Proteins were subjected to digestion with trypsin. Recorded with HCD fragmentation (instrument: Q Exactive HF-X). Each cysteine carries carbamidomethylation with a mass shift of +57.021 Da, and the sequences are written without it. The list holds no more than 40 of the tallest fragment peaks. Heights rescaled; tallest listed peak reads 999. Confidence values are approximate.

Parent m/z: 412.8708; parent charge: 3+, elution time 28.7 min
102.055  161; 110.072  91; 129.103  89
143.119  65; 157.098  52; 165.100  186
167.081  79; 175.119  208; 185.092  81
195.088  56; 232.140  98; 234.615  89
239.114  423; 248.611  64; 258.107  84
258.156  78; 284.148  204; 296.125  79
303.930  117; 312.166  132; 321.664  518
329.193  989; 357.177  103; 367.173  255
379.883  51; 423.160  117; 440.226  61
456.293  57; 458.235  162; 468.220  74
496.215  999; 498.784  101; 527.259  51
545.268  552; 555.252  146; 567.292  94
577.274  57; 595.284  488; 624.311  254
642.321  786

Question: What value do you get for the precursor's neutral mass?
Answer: The neutral mass is 1235.591 Da, from (m/z − 1.00728) × 3.

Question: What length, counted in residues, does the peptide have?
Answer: It has 11 residues.

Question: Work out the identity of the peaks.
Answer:
175.12,y1
232.14,y2
329.19,y3
165.10,y3^2
458.24,y4
545.27,y5
642.32,y6
321.66,y6^2
239.11,b2
367.17,b3
496.22,b4
248.61,b4^2
595.28,b5
312.17,y3-NH3
440.23,y4-H2O
527.26,y5-H2O
624.31,y6-H2O
577.27,b5-H2O
468.22,a4
567.29,a5
157.10,internal PS-CO
167.08,internal PS-H2O
185.09,internal PS
258.11,internal QE
357.18,internal QEV
102.06,imm. E
110.07,imm. H

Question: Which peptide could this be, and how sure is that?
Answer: THQEVPSEPGR [0.99]